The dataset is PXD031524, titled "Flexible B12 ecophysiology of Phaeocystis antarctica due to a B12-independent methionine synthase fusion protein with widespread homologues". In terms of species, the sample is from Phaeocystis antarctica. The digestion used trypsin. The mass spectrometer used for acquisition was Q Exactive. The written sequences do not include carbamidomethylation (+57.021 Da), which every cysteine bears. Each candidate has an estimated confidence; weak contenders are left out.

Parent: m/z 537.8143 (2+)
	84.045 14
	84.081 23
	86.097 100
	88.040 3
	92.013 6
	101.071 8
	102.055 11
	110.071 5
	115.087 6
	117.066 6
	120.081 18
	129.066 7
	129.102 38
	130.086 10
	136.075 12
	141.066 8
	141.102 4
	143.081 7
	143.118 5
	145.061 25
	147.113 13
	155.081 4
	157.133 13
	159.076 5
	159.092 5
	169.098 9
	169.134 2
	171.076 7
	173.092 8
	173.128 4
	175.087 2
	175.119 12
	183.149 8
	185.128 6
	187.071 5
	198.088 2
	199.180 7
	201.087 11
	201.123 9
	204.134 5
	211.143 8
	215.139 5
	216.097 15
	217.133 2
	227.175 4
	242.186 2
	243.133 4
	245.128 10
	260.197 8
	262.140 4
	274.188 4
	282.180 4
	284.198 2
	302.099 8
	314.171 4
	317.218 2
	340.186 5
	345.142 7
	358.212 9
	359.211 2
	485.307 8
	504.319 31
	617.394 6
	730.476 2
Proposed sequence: SGAEIIPFLK
Match confidence: 0.99
Mods: none | Elemental formula: C51H83N11O14 | Theoretical neutral mass: 1073.6121 Da | Mass error: +1.8 ppm | Cleavages seen: 7 of 9 | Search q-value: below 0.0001 | Species: Phaeocystis antarctica | Observed mass: 1073.614 Da | Order taken from the database: S1-G2, P7-F8
Peak annotations:
86.097: immonium L/I
129.102: y1-H2O
504.319: y4
145.061: b2
84.081: immonium K-NH3
120.081: immonium F
216.097: b3
84.045: immonium E-H2O
147.113: y1
102.055: immonium E
130.086: y1-NH3
358.212: int. IPF
260.197: y2
345.142: b4
117.066: a2
617.394: y5
314.171: int. AEI
730.476: y6
198.088: b3-H2O
242.186: y2-H2O